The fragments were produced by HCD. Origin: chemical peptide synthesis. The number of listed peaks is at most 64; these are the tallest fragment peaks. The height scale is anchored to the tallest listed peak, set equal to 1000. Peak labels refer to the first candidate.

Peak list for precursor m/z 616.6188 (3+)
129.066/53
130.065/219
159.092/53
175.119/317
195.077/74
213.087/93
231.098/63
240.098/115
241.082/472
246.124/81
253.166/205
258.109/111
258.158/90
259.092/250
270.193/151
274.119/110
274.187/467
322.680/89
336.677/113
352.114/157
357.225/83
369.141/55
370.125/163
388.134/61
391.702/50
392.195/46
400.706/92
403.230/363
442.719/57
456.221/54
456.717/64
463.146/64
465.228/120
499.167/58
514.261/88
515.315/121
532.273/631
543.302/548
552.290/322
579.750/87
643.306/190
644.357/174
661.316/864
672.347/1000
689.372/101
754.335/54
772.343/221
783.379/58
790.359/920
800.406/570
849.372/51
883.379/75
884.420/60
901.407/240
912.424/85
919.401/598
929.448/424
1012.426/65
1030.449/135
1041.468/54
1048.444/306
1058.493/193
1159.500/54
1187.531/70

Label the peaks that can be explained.
672.347 (b5); 790.359 (y6); 661.316 (y5); 532.273 (y4); 919.401 (y7); 800.406 (b6); 543.302 (b4); 241.082 (int. EE-H2O); 274.187 (y2); 929.448 (b7); 403.230 (y3); 175.119 (y1); 1048.444 (y8); 259.092 (int. EE); 772.343 (y6-H2O); 253.166 (b2-NH3); 1058.493 (b8); 643.306 (y5-H2O); 644.357 (a5); 370.125 (int. EEE-H2O); 270.193 (b2); 465.228 (b7^2); 240.098 (int. EQ-H2O); 336.677 (b5^2); 258.109 (int. EQ); 274.119 (int. SW); 400.706 (b6^2); 514.261 (y4-H2O); 579.750 (y9-H2O^2); 912.424 (b7-NH3); 357.225 (b3); 246.124 (int. SW-CO); 1187.531 (b9); 456.717 (b7-NH3^2); 231.098 (int. EE-CO); 388.134 (int. EEE); 783.379 (b6-NH3); 1041.468 (b8-NH3); 456.221 (b7-H2O^2); 159.092 (immonium W); 391.702 (b6-H2O^2); 392.195 (b6-NH3^2)

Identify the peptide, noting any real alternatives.
LRSWEQEEEEEEVR (99%)

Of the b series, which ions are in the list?
b2, b3, b4, b5, b6, b7, b8 and b9.